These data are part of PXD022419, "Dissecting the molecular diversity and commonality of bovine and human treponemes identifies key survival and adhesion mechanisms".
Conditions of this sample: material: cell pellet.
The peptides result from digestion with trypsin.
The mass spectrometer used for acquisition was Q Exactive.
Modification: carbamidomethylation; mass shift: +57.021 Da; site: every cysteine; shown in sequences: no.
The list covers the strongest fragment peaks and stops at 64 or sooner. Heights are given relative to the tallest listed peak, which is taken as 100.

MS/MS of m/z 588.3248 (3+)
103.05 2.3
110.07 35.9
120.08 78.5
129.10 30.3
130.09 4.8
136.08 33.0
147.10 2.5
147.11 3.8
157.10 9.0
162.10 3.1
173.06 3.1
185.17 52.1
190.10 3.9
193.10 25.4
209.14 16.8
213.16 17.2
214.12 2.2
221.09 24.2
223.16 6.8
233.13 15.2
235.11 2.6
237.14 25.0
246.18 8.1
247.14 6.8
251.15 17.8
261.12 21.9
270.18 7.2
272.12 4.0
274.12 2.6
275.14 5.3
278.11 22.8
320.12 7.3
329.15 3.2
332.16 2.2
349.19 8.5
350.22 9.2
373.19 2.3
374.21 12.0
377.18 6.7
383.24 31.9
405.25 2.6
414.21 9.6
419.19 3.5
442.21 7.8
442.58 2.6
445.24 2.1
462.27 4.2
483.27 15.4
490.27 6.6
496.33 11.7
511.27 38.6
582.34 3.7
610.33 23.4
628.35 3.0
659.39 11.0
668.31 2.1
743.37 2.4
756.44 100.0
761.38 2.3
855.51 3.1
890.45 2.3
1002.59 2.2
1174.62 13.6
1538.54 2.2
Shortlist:
#1 VLGYGVGDFVPYLHVK (0.99)
Elemental formula: C86H127N19O21; Calculated monoisotopic mass: 1761.9454 Da; Error: +4.1 ppm; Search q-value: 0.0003; Neutral mass: 1761.953 Da
Marked peaks:
y6 756.44
imm F 120.08
a2 185.17
int PYLH 511.27
imm H 110.07
imm Y 136.08
y3 383.24
y1-H2O 129.10
int GY-CO 193.10
int HV 237.14
int GY 221.09
int PYLHV 610.33
int GYG 278.11
int PY 261.12
int LH 251.15
b2 213.16
int HV-CO 209.14
int PY-CO 233.13
y10 1174.62
int PYL 374.21
y4 496.33
y5 659.39
int YLH 414.21
int LHV 350.22
int GV 157.10
y2 246.18
int GDF 320.12
b3 270.18
int FV 247.14
int LH-CO 223.16
int GYGV 377.18
b5 490.27
y1-NH3 130.09
a5 462.27
int VGD 272.12
y1 147.11
int VGDF 419.19
int GVGD 329.15
int GD 173.06
y7 855.51
b7-H2O 628.35
b8-H2O 743.37
b8 761.38
int GVG 214.12
y8 1002.59